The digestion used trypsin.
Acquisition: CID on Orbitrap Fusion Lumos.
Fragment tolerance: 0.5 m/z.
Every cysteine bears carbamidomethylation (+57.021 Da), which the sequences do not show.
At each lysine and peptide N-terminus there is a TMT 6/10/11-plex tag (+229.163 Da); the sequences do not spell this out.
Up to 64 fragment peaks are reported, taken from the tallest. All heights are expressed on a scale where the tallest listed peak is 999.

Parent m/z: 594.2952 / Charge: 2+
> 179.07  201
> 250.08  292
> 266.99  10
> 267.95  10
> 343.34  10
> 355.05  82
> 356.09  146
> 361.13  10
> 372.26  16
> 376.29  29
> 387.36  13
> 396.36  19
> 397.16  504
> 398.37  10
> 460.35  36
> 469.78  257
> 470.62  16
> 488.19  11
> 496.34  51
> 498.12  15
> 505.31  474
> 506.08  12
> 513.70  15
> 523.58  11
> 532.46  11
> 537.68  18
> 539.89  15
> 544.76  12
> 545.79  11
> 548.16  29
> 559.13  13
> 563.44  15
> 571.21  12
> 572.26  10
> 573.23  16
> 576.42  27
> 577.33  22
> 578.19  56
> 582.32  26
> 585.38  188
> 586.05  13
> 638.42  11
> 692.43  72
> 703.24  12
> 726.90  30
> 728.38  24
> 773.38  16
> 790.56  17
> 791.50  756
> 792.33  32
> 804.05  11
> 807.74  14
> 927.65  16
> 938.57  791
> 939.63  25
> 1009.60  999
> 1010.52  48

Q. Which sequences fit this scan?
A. MVMTVFAC (0.99)

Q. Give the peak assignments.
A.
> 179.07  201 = y1
> 250.08  292 = y2
> 266.99  10 = unassigned
> 267.95  10 = unassigned
> 343.34  10 = unassigned
> 355.05  82 = unassigned
> 356.09  146 = unassigned
> 361.13  10 = unassigned
> 372.26  16 = unassigned
> 376.29  29 = unassigned
> 387.36  13 = unassigned
> 396.36  19 = unassigned
> 397.16  504 = y3
> 398.37  10 = unassigned
> 460.35  36 = b2
> 469.78  257 = unassigned
> 470.62  16 = unassigned
> 488.19  11 = unassigned
> 496.34  51 = y4
> 498.12  15 = unassigned
> 505.31  474 = unassigned
> 506.08  12 = unassigned
> 513.70  15 = unassigned
> 523.58  11 = unassigned
> 532.46  11 = unassigned
> 537.68  18 = unassigned
> 539.89  15 = unassigned
> 544.76  12 = unassigned
> 545.79  11 = unassigned
> 548.16  29 = unassigned
> 559.13  13 = unassigned
> 563.44  15 = unassigned
> 571.21  12 = unassigned
> 572.26  10 = unassigned
> 573.23  16 = unassigned
> 576.42  27 = unassigned
> 577.33  22 = unassigned
> 578.19  56 = unassigned
> 582.32  26 = unassigned
> 585.38  188 = parent-H2O²⁺
> 586.05  13 = unassigned
> 638.42  11 = unassigned
> 692.43  72 = b4
> 703.24  12 = unassigned
> 726.90  30 = unassigned
> 728.38  24 = y6
> 773.38  16 = unassigned
> 790.56  17 = unassigned
> 791.50  756 = b5
> 792.33  32 = b5 13C
> 804.05  11 = unassigned
> 807.74  14 = unassigned
> 927.65  16 = unassigned
> 938.57  791 = b6
> 939.63  25 = b6 13C
> 1009.60  999 = b7
> 1010.52  48 = b7 13C